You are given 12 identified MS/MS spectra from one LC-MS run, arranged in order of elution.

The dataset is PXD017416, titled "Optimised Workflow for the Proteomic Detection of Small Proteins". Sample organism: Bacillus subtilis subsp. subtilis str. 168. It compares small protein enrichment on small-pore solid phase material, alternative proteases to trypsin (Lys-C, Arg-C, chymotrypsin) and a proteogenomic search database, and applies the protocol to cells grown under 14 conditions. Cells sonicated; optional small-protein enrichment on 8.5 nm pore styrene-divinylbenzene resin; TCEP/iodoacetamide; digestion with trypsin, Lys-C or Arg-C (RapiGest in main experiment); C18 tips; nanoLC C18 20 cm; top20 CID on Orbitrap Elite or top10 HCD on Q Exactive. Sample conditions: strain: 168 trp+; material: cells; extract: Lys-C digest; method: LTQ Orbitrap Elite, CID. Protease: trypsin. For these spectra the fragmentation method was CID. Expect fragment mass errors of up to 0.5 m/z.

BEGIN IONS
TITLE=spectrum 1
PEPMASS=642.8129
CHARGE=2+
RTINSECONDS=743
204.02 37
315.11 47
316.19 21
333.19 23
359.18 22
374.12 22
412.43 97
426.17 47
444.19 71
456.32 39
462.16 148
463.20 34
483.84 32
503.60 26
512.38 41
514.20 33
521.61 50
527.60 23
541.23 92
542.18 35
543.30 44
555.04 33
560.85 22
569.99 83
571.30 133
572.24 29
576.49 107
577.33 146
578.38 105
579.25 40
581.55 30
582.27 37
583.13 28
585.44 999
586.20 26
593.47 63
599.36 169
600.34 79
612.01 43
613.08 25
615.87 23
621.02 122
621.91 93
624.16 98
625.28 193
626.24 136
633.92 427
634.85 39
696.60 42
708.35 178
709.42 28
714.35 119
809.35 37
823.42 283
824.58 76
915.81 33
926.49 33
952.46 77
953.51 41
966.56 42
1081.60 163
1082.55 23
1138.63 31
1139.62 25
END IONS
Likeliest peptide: DSRVIHDEEGK (prob. 99%)
Calculated monoisotopic mass: 1283.6106 Da; Mass error: +0.5 ppm; Protein: Fe(3+)-citrate-binding protein YfmC (yfmC, O34348); Taxon: Bacillus subtilis
Peak labels:
204.02,y2
315.11,y3-H2O
333.19,y3
359.18,b3
412.43,b7^2
444.19,y4-H2O
462.16,y4
463.20,y4 isotope
541.23,b9^2
543.30,a5
569.99,b10^2
571.30,b5
572.24,b5 isotope
576.49,y10-H2O^2
577.33,y5
585.44,y10^2
633.92,precursor-H2O^2
708.35,b6
709.42,b6 isotope
714.35,y6
809.35,y7-H2O
823.42,b7
824.58,b7 isotope
926.49,y8
952.46,b8
953.51,b8 isotope
1081.60,b9
1138.63,b10
1139.62,b10 isotope

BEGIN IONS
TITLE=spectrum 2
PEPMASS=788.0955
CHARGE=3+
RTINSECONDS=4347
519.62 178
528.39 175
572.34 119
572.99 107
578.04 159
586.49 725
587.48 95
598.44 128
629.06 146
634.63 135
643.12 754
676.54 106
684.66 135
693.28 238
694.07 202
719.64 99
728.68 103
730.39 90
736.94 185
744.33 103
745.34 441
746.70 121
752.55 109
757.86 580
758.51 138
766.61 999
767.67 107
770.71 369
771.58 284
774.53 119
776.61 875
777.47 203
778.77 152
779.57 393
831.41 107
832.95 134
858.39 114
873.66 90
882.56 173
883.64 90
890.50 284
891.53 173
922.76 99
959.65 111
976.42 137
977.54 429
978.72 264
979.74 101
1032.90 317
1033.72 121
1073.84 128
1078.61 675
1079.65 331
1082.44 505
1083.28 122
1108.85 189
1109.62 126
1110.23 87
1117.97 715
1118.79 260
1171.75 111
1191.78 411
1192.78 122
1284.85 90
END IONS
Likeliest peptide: KAVIERFNNVLTSNGAEITGTK (prob. 99%)
Calculated monoisotopic mass: 2361.2652 Da; Mass error: -0.2 ppm; Protein: Small ribosomal subunit protein bS6 (rpsF, P21468); Taxon: Bacillus subtilis
Peak labels:
586.49,b10^2
643.12,b11^2
684.66,b12-H2O^2
719.64,y7
736.94,b13^2
758.51,y8-H2O
776.61,y8
777.47,y8 isotope
858.39,b16^2
890.50,y9
891.53,y9 isotope
922.76,b17^2
976.42,y18^2
977.54,y10
978.72,y10 isotope
1032.90,y19^2
1078.61,y11
1079.65,y11 isotope
1082.44,y20^2
1108.85,b21^2 or y21-H2O^2
1117.97,y21^2
1171.75,b10
1191.78,y12
1192.78,y12 isotope
1284.85,b11

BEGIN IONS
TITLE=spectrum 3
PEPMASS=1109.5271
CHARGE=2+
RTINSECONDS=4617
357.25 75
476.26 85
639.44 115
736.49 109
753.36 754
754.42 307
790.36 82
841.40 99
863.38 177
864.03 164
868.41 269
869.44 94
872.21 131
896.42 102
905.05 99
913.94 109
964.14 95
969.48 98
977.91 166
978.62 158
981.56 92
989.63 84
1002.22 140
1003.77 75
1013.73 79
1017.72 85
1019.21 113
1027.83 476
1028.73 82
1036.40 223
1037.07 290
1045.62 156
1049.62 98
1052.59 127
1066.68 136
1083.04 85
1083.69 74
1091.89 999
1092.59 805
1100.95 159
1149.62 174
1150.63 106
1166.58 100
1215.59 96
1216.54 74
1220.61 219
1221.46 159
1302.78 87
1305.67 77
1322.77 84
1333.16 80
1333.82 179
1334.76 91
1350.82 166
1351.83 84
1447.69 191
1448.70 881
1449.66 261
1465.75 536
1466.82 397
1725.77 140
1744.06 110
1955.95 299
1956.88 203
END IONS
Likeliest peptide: QSGLGREMGSYALDNYTEVK (prob. 99%)
Calculated monoisotopic mass: 2217.0372 Da; Mass error: +1.1 ppm; Protein: Putative aldehyde dehydrogenase DhaS (dhaS, O34660); Taxon: Bacillus subtilis
Peak labels:
357.25,y3-H2O
476.26,y4
639.44,y5
753.36,y6
754.42,y6 isotope
790.36,b15^2
841.40,b8-H2O
868.41,y7
869.44,y7 isotope
872.21,b16^2
981.56,y8
1002.22,y18^2
1003.77,b10
1045.62,y19^2
1052.59,y9
1149.62,b11-NH3
1150.63,b11-NH3 isotope
1166.58,b11
1215.59,y10
1216.54,y10 isotope
1220.61,b12-NH3
1221.46,b12-NH3 isotope
1302.78,y11
1350.82,b13
1351.83,b13 isotope
1447.69,b14-H2O
1448.70,b14-NH3
1449.66,b14-NH3 isotope
1465.75,b14
1466.82,b14 isotope
1725.77,b16-NH3
1955.95,b18-NH3
1956.88,b18-NH3 isotope

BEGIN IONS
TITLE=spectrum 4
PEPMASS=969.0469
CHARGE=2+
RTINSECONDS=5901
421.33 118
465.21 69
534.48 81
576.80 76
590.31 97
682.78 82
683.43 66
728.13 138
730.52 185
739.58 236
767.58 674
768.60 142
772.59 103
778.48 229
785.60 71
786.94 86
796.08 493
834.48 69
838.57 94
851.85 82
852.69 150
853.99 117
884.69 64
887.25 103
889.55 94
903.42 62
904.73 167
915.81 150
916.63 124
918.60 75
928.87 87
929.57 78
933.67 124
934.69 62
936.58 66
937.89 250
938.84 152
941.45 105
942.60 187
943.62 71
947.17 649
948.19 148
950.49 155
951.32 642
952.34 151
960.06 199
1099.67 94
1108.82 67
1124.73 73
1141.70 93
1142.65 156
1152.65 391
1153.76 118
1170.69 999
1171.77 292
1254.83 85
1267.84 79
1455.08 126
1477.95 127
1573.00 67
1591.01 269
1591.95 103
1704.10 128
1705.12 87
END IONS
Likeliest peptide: ETHDTVIRFAPPLIISK (prob. 99%)
Calculated monoisotopic mass: 1936.0782 Da; Mass error: +0.5 ppm; Protein: Ornithine aminotransferase (rocD, P38021); Taxon: Bacillus subtilis
Peak labels:
465.21,b4-H2O
683.43,b6
728.13,y13^2
739.58,b13^2
767.58,y7
768.60,y7 isotope
778.48,b7-H2O
785.60,y14^2
796.08,b14^2
838.57,y8
852.69,b15^2
853.99,y15^2
904.73,y16^2
960.06,precursor-H2O^2
1099.67,b9
1124.73,y10-NH3
1141.70,y10
1142.65,a10
1152.65,b10-H2O
1153.76,b10-H2O isotope
1170.69,b10
1171.77,b10 isotope
1254.83,y11
1267.84,b11
1455.08,y13
1477.95,b13
1573.00,b14-H2O
1591.01,b14
1591.95,b14 isotope
1704.10,b15
1705.12,b15 isotope

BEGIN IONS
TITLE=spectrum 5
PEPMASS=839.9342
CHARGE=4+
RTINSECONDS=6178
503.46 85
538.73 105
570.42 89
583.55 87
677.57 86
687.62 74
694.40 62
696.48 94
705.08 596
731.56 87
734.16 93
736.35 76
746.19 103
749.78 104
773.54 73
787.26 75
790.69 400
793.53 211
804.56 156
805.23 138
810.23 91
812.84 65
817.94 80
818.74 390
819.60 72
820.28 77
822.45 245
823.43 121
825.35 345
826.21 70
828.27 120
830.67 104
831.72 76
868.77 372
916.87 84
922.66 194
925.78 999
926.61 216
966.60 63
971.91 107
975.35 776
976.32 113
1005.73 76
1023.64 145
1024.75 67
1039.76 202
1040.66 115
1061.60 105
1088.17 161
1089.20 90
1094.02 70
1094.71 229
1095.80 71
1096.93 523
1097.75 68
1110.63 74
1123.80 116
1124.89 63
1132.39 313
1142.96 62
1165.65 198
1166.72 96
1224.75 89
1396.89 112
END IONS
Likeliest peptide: (-17.03)-QESPRLVETAANEVNGVILVDHNERQQSIK (prob. 99%)
Calculated monoisotopic mass: 3355.7120 Da; Mass error: -1.3 ppm; Protein: Manganese-dependent inorganic pyrophosphatase (ppaC, P37487); Taxon: Bacillus subtilis
Peak labels:
570.42,y9^2
583.55,b11^2
694.40,b6
705.08,b13^2
731.56,y19^3
734.16,y12^2
790.69,y13^2
793.53,b7
868.77,y15^2
922.66,b8
925.78,y16^2
975.35,y17^2
1005.73,b9-H2O
1023.64,b9
1024.75,b9 isotope
1039.76,y18^2 or y28^3
1094.71,b10
1095.80,b10 isotope
1096.93,y19^2
1132.39,y20^2
1165.65,b11
1166.72,b11 isotope

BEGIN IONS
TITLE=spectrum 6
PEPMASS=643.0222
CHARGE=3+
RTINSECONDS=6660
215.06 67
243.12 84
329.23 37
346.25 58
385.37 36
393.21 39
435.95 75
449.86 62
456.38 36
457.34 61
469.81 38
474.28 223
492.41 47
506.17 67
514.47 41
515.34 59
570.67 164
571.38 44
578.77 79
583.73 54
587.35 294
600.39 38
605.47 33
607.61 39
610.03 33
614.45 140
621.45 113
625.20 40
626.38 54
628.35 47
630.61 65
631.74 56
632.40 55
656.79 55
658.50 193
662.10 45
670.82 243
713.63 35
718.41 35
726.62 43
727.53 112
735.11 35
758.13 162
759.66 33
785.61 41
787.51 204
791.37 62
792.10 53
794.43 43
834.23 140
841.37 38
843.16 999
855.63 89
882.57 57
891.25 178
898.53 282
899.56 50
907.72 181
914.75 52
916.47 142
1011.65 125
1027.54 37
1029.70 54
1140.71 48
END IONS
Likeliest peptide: IEGLSREILEEALQQAK (prob. 99%)
Calculated monoisotopic mass: 1926.0422 Da; Mass error: +1.3 ppm; Protein: Polyribonucleotide nucleotidyltransferase (pnp, P50849); Taxon: Bacillus subtilis
Peak labels:
215.06,a2
243.12,b2
346.25,y3
393.21,b7^2
474.28,y4
515.34,y9^2
570.67,b10^2
587.35,y5
658.50,y6
670.82,b12^2
727.53,b13^2
758.13,y13^2
787.51,y7
843.16,y15^2
855.63,b15^2
891.25,b16^2
898.53,b8
899.56,b8 isotope
907.72,y16^2
916.47,y8
1011.65,b9
1029.70,y9
1140.71,b10

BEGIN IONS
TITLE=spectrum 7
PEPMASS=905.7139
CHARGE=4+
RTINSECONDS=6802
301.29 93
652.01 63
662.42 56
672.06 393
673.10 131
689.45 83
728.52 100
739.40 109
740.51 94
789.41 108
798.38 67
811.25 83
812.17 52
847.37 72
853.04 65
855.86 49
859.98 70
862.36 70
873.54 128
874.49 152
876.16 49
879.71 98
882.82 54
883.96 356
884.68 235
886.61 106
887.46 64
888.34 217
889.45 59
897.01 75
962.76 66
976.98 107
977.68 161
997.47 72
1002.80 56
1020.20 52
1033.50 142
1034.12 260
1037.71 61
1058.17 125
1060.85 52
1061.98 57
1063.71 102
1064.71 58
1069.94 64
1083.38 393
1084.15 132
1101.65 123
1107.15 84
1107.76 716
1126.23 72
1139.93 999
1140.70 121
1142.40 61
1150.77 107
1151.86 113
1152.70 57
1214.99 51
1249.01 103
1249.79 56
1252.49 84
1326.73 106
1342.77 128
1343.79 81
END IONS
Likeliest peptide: IANDVRWLASGPRC(+57.02)GIGEIVIPENEPGSSIMPGK (prob. 90%)
Calculated monoisotopic mass: 3618.8287 Da; Mass error: -0.6 ppm; Protein: Fumarate hydratase class II (fumC, P07343); Taxon: Bacillus subtilis
Peak labels:
301.29,y3
672.06,y13^2
689.45,b19^3
728.52,y14^2
873.54,y9
883.96,b16^2
976.98,b18^2
1033.50,b19^2
1063.71,b30^3 or y30-H2O^3
1083.38,b20^2
1139.93,b21^2 or b32^3
1326.73,y26^2
1342.77,y13
1343.79,y13 isotope

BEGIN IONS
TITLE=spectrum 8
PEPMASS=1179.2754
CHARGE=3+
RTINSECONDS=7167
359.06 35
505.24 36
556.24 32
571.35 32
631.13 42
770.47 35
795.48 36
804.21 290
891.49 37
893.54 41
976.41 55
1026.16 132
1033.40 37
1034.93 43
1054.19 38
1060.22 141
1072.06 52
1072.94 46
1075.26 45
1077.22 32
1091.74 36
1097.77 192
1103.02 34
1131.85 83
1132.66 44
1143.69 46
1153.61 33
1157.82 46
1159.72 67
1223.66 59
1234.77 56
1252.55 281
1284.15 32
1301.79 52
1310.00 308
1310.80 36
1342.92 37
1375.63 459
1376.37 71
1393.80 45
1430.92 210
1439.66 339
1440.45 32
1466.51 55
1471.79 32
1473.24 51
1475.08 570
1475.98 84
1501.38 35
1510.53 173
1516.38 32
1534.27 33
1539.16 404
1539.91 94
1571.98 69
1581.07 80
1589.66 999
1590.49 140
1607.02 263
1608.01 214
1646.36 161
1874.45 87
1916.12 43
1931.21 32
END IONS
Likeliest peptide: NMITGAAQMDGAILVVSAADGPMPQTREHILLSK (prob. 90%)
Calculated monoisotopic mass: 3534.7997 Da; Mass error: +1.3 ppm; Protein: Elongation factor Tu (tuf, P33166); Taxon: Bacillus subtilis
Peak labels:
359.06,b3
571.35,b6-NH3
770.47,b8-NH3
804.21,y14^2
1033.40,b10
1060.22,y31^3
1075.26,y20^2
1097.77,y32^3
1131.85,y21^2
1223.66,y23^2
1252.55,y24^2
1310.00,y25^2
1375.63,y26^2
1439.66,y27^2
1473.24,b29-H2O^2
1475.08,y28^2
1501.38,y29-H2O^2
1510.53,y29^2
1539.16,y30^2 or b30^2
1589.66,y31^2
1607.02,y14
1608.01,y14 isotope
1646.36,y32^2

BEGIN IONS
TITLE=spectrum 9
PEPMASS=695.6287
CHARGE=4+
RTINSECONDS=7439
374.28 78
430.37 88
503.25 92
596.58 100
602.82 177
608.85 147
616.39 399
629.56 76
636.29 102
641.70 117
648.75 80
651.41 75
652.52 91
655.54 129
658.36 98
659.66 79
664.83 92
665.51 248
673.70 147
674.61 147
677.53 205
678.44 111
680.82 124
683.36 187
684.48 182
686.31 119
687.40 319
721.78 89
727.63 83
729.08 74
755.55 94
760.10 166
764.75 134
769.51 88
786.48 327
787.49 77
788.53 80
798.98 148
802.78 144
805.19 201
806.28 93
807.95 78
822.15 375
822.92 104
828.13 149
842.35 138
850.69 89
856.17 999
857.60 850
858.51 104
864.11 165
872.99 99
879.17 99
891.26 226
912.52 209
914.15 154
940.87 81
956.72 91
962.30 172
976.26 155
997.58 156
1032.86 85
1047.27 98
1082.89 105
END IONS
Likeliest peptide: NVTAGANPVGVRKGMEQAVNVAIENLK (prob. 90%)
Calculated monoisotopic mass: 2778.4810 Da; Mass error: +1.7 ppm; Protein: Chaperonin GroEL (GroEL, A0A166U626); Taxon: Bacillus subtilis
Peak labels:
374.28,y3
503.25,y4
616.39,y5
687.40,y6
786.48,y7
787.49,y7 isotope
822.15,y15^2
891.26,b18^2
997.58,b20^2
1047.27,b21^2
1082.89,b22^2

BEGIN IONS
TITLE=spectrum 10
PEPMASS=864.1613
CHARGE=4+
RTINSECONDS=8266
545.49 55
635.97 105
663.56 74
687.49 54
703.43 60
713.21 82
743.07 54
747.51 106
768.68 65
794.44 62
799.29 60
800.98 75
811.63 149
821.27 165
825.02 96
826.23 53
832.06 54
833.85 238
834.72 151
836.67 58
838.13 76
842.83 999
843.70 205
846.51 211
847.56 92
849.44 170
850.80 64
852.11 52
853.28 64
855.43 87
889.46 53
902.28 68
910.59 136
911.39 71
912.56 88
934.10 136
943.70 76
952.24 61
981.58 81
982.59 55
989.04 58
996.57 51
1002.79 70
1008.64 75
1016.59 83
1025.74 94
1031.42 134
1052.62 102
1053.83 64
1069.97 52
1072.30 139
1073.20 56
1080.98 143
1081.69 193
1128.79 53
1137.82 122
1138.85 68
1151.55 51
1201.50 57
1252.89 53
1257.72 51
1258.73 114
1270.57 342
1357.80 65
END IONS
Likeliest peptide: EQGVRFGDFDEIGHDVTEELQAAYSDERLK (prob. 99%)
Calculated monoisotopic mass: 3452.6121 Da; Mass error: +1.2 ppm; Protein: Uncharacterized protein YpgR (ypgR, P54169); Taxon: Bacillus subtilis
Peak labels:
545.49,y4
747.51,y6
842.83,b15-H2O^2 or b23-H2O^3
852.11,b15^2
889.46,b8
910.59,y7
911.39,y7 isotope
934.10,y16^2
952.24,b17^2
981.58,y8
982.59,y8 isotope
1002.79,y17^2
1016.59,b18^2
1031.42,y18^2
1052.62,y9
1072.30,b19-H2O^2
1080.98,b19^2
1137.82,b20^2
1151.55,b10

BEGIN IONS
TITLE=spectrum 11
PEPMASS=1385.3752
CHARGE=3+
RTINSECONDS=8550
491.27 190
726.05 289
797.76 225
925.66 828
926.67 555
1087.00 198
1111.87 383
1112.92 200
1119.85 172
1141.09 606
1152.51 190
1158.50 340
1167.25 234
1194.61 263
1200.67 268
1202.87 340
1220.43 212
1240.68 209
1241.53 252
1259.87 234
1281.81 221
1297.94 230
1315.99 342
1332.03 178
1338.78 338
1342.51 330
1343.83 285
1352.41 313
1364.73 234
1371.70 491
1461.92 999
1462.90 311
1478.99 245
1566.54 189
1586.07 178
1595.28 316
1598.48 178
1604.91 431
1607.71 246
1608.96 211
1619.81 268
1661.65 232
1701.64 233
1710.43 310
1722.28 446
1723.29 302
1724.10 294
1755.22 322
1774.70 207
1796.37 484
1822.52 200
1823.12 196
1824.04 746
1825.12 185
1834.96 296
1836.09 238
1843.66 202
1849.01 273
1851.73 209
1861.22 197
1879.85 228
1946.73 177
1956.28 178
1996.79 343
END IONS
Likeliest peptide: YTGLEGDVLGIDRFGASAPGETIINEYGFSVPNVVNRVK (prob. 90%)
Calculated monoisotopic mass: 4153.1120 Da; Mass error: -2.0 ppm; Protein: Transketolase (tkt, P45694); Taxon: Bacillus subtilis
Peak labels:
797.76,b15^2
925.66,y8
926.67,y8 isotope
1111.87,y10
1112.92,y10 isotope
1315.99,y12
1338.78,b26^2
1478.99,y13
1722.28,y15
1723.29,y15 isotope
1796.37,y34^2
1823.12,b18
1834.96,y16
1836.09,y16 isotope
1851.73,y35-H2O^2

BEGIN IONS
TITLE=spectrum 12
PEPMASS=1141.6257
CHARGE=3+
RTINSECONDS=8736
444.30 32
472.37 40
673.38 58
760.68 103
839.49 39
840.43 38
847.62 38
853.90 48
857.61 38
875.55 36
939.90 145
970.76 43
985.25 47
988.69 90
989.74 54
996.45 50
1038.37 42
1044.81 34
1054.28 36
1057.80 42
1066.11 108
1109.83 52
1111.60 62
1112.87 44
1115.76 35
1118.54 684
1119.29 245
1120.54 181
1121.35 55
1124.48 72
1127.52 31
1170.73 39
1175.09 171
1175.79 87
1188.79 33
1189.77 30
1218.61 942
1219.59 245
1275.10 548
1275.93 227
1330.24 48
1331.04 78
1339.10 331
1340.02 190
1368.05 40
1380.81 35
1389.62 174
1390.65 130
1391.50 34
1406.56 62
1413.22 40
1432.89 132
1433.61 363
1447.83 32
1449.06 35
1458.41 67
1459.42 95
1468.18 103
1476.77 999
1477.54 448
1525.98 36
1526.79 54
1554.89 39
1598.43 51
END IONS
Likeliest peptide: DLSGVSSTQISLPFITAGEAGPLHLELTLTRAK (prob. 99%)
Calculated monoisotopic mass: 3421.8457 Da; Mass error: +2.8 ppm; Protein: Chaperone protein DnaK (dnaK, P17820); Taxon: Bacillus subtilis
Peak labels:
472.37,b5
760.68,y14^2
875.55,b9
939.90,y18^2
1044.81,y9
1118.54,y21^2
1175.09,y22^2
1188.79,b12
1189.77,b12 isotope
1218.61,y23^2
1275.10,y24^2
1339.10,y25^2
1389.62,y26^2
1432.89,y27^2 or b14
1449.06,y13
1476.77,y28^2